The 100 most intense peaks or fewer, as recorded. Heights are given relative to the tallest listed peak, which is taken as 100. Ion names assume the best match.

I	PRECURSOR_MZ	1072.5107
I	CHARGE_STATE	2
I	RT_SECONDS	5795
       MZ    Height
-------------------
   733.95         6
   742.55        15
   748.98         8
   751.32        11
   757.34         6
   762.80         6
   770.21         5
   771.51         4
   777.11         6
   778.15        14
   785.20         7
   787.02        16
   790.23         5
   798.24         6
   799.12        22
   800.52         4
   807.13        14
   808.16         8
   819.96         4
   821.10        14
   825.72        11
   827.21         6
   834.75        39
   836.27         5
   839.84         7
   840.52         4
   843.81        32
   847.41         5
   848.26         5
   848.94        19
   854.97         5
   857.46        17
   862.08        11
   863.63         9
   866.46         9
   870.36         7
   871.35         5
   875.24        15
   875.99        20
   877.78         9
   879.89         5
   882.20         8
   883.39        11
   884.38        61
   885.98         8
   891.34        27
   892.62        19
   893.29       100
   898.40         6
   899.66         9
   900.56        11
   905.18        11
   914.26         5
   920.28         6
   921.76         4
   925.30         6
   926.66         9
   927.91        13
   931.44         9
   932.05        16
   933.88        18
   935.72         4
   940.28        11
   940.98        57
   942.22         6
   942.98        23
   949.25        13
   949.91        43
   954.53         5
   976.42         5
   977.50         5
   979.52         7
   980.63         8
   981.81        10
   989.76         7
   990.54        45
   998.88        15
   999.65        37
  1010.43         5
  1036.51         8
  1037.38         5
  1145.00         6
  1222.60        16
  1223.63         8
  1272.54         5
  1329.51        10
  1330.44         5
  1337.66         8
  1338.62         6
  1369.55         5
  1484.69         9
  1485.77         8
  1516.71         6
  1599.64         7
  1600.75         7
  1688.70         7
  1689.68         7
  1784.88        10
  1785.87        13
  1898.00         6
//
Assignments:
* 1516.71 = y14
* 1688.70 = y16
* 866.46 = b9
* 979.52 = b10
* 1036.51 = b11
* 1222.60 = b13
* 1337.66 = b14
* 1484.69 = b15
* 1599.64 = b16
* 857.46 = b17^2
* 1784.88 = b18
* 893.29 = b18^2
* 1898.00 = b19
* 949.91 = b19^2
* 1037.38 = b11 iso1
* 1223.63 = b13 iso1
* 1338.62 = b14 iso1
* 1485.77 = b15 iso1
* 1600.75 = b16 iso1
* 1689.68 = y16 iso1
* 1785.87 = b18 iso1
Assignment: VLATAGDTHLGGEDFDNALVE (confidence 99%)
Modified residues: none; Elemental formula: C92H142N24O35; Theoretical neutral mass: 2143.0069 Da; Precursor error: -0.0 ppm; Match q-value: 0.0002; Species: Schizosaccharomyces pombe; Neutral mass: 2143.007 Da; Order taken from the database: V1-A5, G6-D7, T8-H9, G12-E13, V20-E21

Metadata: The analysed material came from Schizosaccharomyces pombe OY26. Sample conditions: strain: oy26; material: whole cell lysate; extract: in-gel digest with GluC. Enzyme used for proteolysis: Glu-C. Acquired on LTQ Orbitrap Elite with CID. The fragment scans are low resolution (about ±0.5 m/z).